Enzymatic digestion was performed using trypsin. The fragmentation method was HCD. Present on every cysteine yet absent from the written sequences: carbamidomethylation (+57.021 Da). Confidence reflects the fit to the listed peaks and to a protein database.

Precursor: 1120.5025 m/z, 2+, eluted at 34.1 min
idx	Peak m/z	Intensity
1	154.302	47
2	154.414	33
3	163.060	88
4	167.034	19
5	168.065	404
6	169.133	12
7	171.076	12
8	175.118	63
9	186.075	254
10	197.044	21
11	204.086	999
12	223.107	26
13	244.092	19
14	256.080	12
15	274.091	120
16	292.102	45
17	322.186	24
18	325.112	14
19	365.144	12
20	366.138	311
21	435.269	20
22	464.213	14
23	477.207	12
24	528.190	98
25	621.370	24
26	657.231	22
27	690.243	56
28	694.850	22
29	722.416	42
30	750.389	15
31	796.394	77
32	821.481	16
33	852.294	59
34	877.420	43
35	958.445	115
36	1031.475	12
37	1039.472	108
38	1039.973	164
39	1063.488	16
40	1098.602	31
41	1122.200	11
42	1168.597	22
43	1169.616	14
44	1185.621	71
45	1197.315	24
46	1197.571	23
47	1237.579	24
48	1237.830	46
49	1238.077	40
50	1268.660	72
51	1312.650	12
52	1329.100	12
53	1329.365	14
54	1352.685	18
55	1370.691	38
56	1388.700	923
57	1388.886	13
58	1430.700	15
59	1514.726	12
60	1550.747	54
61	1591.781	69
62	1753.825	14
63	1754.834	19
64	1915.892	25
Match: SYNVTSVLFR, glycosylated (about 1054 Da of glycan, composition uncertain) - fairly high, 90%
Observed mass: 2238.990 Da
Assigned peaks: 204.086: oxonium HexNAc; 1388.700: Y1+; 168.065: oxonium HexNAc-2H2O; 366.138: oxonium HexHexNAc; 186.075: oxonium HexNAc-H2O; 1039.973: Y5++ isotope; 958.445: Y4++; 1039.472: Y5++; 528.190: oxonium Hex2HexNAc; 796.394: Y2++; 1185.621: Y0+; 1591.781: Y2+; 175.118: y1+; 877.420: Y3++; 722.416: y6+; 223.107: a2+; 1915.892: Y4+; 621.370: y5+; 322.186: y2+; 694.850: Y1++; 435.269: y3+; 1754.834: Y3+ isotope; 821.481: y7+; 464.213: b4+; 1753.825: Y3+; 365.144: b3+